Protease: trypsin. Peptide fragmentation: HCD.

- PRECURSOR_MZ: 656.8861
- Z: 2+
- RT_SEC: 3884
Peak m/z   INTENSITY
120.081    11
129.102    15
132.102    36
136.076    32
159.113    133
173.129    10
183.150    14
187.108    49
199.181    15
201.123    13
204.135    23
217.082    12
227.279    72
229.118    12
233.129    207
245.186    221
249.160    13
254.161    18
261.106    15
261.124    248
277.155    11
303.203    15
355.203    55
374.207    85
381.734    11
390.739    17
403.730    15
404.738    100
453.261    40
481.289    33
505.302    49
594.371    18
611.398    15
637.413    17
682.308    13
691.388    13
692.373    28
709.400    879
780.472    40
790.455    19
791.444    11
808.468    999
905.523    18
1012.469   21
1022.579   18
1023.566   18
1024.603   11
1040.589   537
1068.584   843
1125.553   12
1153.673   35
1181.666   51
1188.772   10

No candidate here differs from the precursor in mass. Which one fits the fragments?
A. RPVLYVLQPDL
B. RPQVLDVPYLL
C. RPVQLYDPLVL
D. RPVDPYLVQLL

Answer: B
Compare the matched b and y ions: 3 for A, 14 for B, 5 for C and 5 for D.

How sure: 0.99
Peak identities: [(132.102, "y1"), (245.186, "y2"), (505.302, "y4"), (254.161, "b2"), (481.289, "b4"), (594.371, "b5"), (709.400, "b6"), (355.203, "b6^2"), (808.468, "b7"), (404.738, "b7^2"), (905.523, "b8"), (453.261, "b8^2"), (1068.584, "b9"), (1181.666, "b10"), (691.388, "b6-H2O"), (692.373, "b6-NH3"), (790.455, "b7-H2O"), (791.444, "b7-NH3"), (780.472, "a7"), (1040.589, "a9"), (1153.673, "a10"), (201.123, "int. LD-CO"), (229.118, "int. LD"), (233.129, "int. PY-CO"), (249.160, "int. YL-CO"), (261.124, "int. PY"), (277.155, "int. YL"), (374.207, "int. PYL"), (136.076, "Imm-Y")]